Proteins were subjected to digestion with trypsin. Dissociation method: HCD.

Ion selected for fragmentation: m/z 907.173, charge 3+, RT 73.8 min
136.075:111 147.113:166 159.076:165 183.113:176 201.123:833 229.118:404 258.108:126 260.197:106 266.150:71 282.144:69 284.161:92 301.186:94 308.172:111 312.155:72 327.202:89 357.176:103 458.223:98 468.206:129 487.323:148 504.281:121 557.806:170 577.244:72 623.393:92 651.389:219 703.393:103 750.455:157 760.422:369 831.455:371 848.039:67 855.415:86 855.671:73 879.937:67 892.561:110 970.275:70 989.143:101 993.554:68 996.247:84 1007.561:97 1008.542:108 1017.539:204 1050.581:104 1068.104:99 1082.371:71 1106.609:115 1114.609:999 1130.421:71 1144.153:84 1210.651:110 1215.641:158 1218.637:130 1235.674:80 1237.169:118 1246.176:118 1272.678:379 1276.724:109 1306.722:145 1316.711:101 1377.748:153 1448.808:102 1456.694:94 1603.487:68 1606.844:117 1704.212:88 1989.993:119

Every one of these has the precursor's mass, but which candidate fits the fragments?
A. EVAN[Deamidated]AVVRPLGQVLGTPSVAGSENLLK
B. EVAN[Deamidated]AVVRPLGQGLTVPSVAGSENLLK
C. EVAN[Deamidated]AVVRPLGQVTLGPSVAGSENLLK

Choice A (EVAN[Deamidated]AVVRPLGQVLGTPSVAGSENLLK). Matched fragment ions of the b and y series: 16 for A, 14 for B and 14 for C.

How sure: confident, 99%
Ion assignments: {"y1": 147.113, "y2": 260.197, "y4": 487.323, "y6": 703.393, "y7": 760.422, "y8": 831.455, "y10": 1017.539, "y11": 1114.609, "y11^2": 557.806, "y12": 1215.641, "y13": 1272.678, "y21^2": 1068.104, "y25^2": 1246.176, "b2": 229.118, "b10": 1050.581, "b12": 1235.674, "y23-H2O^2": 1144.153, "y25-H2O^2": 1237.169, "b3-H2O": 282.144, "b5-H2O": 468.206, "b12-NH3": 1218.637, "b13-H2O": 1316.711, "a2": 201.123, "internal GT": 159.076, "internal AN[Deamidated]A": 258.108, "internal PSV-H2O": 266.150, "internal PSV": 284.161, "internal ENL": 357.176}